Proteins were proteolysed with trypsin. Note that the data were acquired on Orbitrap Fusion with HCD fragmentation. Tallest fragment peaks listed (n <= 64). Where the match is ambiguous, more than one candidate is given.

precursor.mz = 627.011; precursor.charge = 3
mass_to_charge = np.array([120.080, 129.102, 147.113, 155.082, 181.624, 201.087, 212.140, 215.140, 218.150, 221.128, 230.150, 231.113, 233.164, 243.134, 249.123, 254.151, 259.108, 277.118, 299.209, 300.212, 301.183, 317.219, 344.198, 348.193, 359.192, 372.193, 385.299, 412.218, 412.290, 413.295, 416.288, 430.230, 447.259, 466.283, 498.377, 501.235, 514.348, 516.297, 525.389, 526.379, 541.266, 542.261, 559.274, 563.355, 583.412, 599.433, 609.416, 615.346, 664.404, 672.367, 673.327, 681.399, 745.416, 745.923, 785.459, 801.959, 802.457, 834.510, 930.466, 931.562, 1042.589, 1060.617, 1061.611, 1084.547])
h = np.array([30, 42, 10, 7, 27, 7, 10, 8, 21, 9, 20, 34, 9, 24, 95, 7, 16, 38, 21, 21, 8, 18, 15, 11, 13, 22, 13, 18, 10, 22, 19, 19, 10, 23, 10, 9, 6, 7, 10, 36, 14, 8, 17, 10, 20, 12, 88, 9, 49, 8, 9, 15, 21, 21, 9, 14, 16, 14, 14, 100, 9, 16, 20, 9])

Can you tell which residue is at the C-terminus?
Lysine, K.

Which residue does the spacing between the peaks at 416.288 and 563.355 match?
The gap is 147.067, which matches phenylalanine (F), residue mass 147.068.

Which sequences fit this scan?
EFIEATKEPGITFVVAK (0.99)

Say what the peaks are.
147.113: y_1+, 218.150: y_2+, 317.219: y_3+, 416.288: y_4+, 563.355: y_5+, 664.404: y_6+, 834.510: y_8+, 931.562: y_9+, 466.283: y_9++, 745.416: y_14++, 801.959: y_15++, 277.118: b_2+, 129.102: y_1-H2O+, 299.209: y_3-H2O+, 1042.589: y_10-H2O+, 259.108: b_2-H2O+, 372.193: b_3-H2O+, 501.235: b_4-H2O+, 249.123: a_2+, 155.082: int PG, 201.087: int EA, 212.140: int TK-H2O, 215.140: int IT, 230.150: int TK, 243.134: int IE, 348.193: int TFV, 359.192: int TKE, 412.218: int KEPG, 430.230: int EATK, 447.259: int TFVV, 615.346: int PGITFV, 120.080: immonium F, 745.923: y_14++ iso1, 802.457: y_15++ iso1